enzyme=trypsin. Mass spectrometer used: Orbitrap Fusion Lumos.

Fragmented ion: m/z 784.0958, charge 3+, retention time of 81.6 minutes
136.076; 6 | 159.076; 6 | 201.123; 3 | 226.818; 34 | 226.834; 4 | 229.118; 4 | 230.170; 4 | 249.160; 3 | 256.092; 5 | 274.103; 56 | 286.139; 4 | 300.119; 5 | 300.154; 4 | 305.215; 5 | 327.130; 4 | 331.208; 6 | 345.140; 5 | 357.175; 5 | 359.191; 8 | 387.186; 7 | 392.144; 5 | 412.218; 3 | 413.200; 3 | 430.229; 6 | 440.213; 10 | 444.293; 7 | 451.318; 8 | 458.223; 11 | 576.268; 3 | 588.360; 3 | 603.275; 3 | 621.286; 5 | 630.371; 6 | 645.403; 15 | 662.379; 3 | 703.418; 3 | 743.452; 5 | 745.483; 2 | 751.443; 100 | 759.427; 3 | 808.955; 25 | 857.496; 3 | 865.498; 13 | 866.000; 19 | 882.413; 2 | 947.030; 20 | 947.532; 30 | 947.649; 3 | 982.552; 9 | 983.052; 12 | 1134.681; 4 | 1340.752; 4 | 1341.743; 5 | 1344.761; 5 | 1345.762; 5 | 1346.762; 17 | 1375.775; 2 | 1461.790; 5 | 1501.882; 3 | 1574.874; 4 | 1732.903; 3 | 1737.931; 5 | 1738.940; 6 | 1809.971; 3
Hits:
1. TGDLAYIDPDK[TMTpro]NLWIVGR - 99%
Theoretical neutral mass: 2349.2653 Da
Bonds covered: 13 of 17
From protein: AMP-ligase (Bd3151, Q6MIK4)
Position in protein: 673-690
Identified fragments: 751.443 [y10^2+], 274.103 [b3], 947.532 [y13^2+ 13C], 808.955 [y11^2+], 947.030 [y13^2+], 866.000 [y12^2+ 13C], 645.403 [y8^2+], 865.498 [y12^2+], 983.052 [y14^2+ 13C], 458.223 [b5], 440.213 [b5-H2O], 982.552 [y14^2+], 359.191 [a4], 387.186 [b4], 444.293 [y4], 159.076 [b2], 331.208 [y3], 630.371 [y5], 136.076 [imm. Y], 430.229 [a5], 256.092 [b3-H2O], 305.215 [intact tag], 621.286 [b6], 743.452 [y6], 357.175 [internal-GDLA], 286.139 [internal-GDL], 300.154 [internal-DLA], 229.118 [internal-DL], 1501.882 [y10], 662.379 [internal-DK[TMTpro]N], 857.496 [y7], 603.275 [b6-H2O], 201.123 [internal-DL-CO], 759.427 [internal-PDK[TMTpro]N]